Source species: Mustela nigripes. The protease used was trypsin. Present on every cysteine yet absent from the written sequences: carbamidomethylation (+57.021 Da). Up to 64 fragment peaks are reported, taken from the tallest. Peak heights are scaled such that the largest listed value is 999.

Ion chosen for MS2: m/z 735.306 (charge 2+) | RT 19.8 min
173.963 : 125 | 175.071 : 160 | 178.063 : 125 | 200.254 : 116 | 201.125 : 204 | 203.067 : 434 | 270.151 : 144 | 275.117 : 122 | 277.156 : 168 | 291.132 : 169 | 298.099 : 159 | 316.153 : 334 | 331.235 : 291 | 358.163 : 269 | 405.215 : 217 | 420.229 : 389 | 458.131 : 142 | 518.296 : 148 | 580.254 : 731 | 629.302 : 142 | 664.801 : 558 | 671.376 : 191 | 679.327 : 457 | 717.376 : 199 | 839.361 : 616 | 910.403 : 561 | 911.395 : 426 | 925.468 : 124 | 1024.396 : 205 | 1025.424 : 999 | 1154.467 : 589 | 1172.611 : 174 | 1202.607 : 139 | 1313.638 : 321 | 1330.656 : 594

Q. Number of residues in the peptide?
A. Its length is 12 residues.

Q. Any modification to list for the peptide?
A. No reportable modification.

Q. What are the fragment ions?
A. 175.07 [a2] | 203.07 [b2] | 316.15 [b3] | 358.16 [internal-DLE] | 420.23 [y3] | 580.25 [y4] | 679.33 [y5] | 839.36 [y6] | 910.40 [y7] | 1025.42 [y8] | 1154.47 [y9]

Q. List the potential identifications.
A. SDLEDACVCCIK
Assignment confidence: 99%
Lower-ranked matches: none in contention

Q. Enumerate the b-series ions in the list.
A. b2 and b3.

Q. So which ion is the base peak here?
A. Ion: y8. m/z: 1025.424. Corresponds to the last 8 residues (DACVCCIK), charge 1+.

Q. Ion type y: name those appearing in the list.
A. y3, y4, y5, y6, y7, y8 and y9.